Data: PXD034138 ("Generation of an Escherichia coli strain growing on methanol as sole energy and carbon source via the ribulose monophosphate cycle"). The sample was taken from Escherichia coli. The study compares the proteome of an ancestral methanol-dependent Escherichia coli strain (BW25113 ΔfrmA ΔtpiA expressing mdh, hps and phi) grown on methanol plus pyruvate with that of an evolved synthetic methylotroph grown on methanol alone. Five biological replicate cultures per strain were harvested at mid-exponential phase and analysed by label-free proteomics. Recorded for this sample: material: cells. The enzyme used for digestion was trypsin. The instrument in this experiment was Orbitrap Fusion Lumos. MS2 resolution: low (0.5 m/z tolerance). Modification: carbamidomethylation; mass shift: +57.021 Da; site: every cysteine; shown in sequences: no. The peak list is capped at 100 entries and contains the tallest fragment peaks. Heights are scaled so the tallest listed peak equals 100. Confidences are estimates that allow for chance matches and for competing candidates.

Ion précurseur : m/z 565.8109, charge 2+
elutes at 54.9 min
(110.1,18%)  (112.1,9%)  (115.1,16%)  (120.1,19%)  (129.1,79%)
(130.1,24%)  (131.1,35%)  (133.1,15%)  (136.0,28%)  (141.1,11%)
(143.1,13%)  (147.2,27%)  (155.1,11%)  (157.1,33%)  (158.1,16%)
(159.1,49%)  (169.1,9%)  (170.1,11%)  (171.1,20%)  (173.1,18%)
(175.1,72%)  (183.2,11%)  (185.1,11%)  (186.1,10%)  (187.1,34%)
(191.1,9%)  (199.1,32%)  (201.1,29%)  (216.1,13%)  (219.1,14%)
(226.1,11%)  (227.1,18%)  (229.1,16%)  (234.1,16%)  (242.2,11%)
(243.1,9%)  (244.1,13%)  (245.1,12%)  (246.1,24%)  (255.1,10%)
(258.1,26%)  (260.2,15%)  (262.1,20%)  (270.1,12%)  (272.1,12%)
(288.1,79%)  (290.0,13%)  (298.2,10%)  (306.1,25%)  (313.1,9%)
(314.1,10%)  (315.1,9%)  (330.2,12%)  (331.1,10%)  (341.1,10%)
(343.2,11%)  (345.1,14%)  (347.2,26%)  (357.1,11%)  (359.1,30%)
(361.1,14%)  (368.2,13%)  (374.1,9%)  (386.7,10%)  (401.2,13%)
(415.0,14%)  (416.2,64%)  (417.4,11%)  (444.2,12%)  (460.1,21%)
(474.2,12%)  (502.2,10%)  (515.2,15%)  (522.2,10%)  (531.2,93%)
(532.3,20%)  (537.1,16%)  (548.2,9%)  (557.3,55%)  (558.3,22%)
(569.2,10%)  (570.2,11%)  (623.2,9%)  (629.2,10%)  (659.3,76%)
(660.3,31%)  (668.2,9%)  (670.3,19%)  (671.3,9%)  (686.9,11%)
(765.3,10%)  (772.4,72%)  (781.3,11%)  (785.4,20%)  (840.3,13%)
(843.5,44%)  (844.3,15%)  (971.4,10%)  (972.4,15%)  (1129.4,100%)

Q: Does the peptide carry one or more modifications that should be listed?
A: No modification to report.

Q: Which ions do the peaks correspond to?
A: y1 +R (175.1), y2 +A (246.1), y3 +V (345.1), y4 +A (416.2), y5 +D (531.2), y6 +K (659.3), y6++ (330.2), y7 +L (772.4), y7++ (386.7), y8 +A (843.5), y9 +E (972.4), b2 +TG (159.1), b3 +E (288.1), b4 +A (359.1), y1-H2O (157.1), y2-NH3 (229.1), b2-H2O (141.1), b3-H2O (270.1), b4-H2O (341.1), a2 (131.1), a3 (260.2), parent-H2O++ (557.3), y4 isotope (417.4), y5 isotope (532.3), y6 isotope (660.3), y8 isotope (844.3)

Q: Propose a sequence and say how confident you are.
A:
1) TGEALKDAVAR - 99%

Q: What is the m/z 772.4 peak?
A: m/z: 772.4 | Ion: y7 | Description: the last 7 residues (LKDAVAR), charge 1+